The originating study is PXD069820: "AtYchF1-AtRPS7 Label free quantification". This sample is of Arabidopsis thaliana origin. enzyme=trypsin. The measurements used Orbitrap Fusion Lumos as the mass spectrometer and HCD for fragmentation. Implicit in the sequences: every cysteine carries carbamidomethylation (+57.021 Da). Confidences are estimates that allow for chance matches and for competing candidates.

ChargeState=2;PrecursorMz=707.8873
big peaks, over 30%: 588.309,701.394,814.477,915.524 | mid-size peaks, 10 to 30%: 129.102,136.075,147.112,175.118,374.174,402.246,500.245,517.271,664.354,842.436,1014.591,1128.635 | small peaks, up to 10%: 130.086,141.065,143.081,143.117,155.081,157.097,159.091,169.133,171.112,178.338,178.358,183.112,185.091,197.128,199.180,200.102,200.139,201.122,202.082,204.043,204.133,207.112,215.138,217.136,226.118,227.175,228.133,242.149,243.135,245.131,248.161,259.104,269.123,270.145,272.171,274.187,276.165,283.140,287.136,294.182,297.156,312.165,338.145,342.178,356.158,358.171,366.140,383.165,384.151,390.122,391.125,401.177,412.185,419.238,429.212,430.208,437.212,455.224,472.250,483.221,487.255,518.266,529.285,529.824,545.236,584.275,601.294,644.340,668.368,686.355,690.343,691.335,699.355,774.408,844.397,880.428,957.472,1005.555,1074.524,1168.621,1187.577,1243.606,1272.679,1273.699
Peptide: AAGSNVTLLADQVR
Est. probability: 99%
Formula: C59H103N19O21
Monoisotopic mass: 1413.7576 Da
Explained intensity: 52%
Bond coverage: 12 of 13
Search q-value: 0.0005
Measured neutral mass: 1413.760 Da
Order not fixed by the main ion series: none
Annotated peaks: 175.118 is y1 | 274.187 is y2 | 402.246 is y3 | 517.271 is y4 | 588.309 is y5 | 701.394 is y6 | 814.477 is y7 | 915.524 is y8 | 1014.591 is y9 | 1128.635 is y10 | 1272.679 is y12 | 143.081 is b2 | 200.102 is b3 | 287.136 is b4 | 401.177 is b5 | 500.245 is b6 | 601.294 is b7 | 269.123 is b4-H2O | 383.165 is b5-H2O | 384.151 is b5-NH3 | 483.221 is b6-NH3 | 472.250 is a6 | 183.112 is internal VT-H2O | 197.128 is internal TL-H2O | 199.180 is internal LL-CO | 200.139 is internal QV-CO | 201.122 is internal VT | 202.082 is internal SN | 215.138 is internal TL | 227.175 is internal LL | 228.133 is internal QV | 259.104 is internal GSN | 358.171 is internal GSNV